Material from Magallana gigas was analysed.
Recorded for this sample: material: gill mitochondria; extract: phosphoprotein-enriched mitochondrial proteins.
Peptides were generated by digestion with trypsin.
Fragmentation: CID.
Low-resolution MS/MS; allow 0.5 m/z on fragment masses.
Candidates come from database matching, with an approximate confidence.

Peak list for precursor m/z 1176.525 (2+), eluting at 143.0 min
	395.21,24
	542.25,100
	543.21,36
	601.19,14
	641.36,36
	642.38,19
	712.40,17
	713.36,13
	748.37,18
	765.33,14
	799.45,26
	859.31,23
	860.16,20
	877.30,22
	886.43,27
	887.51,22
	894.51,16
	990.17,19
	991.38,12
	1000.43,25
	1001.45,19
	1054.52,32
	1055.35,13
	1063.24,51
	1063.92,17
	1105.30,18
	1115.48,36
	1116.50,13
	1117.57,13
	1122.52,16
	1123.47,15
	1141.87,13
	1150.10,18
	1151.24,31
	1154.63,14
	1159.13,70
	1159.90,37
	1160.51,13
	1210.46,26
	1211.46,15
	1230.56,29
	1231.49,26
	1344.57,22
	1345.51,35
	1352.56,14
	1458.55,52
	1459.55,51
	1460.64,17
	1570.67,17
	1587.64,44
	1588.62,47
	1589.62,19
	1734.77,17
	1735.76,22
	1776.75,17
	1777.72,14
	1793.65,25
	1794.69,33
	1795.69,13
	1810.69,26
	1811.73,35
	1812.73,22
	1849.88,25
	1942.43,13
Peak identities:
395.21	y3 +TFK
542.25	y4 +F
641.36	y5 +V
712.40	y6 +A
799.45	y7 +S
886.43	y8 +S
1000.43	y9 +N
1115.48	y10 +D
1230.56	y11 +D
1344.57	y12 +N
1458.55	y13 +N
1587.64	y14 +E
1734.77	y15 +F
1063.24	y18²⁺ +FEN
765.33	b6
1122.52	b9 +ENN
1352.56	b11 +DD
1810.69	b16
1570.67	y14-NH3
601.19	b5-NH3
748.37	b6-NH3
877.30	b7-NH3
1105.30	b9-NH3
1793.65	b16-NH3
543.21	y4 M+1
642.38	y5 M+1
1001.45	y9 M+1
1116.50	y10 M+1
1231.49	y11 M+1
1459.55	y13 M+1
1588.62	y14 M+1
1735.76	y15 M+1
1794.69	b16-NH3 M+1
1811.73	b16 M+1
Possible identities:
* NLFENFENNDDNSSAVFTFK 0.99
Formula: C104H146N26O37 | Calculated mass: 2351.0342 Da | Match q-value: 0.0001 | Source protein: Uncharacterized protein (CGI_10023968, K1QG73) | Protein positions: 219-238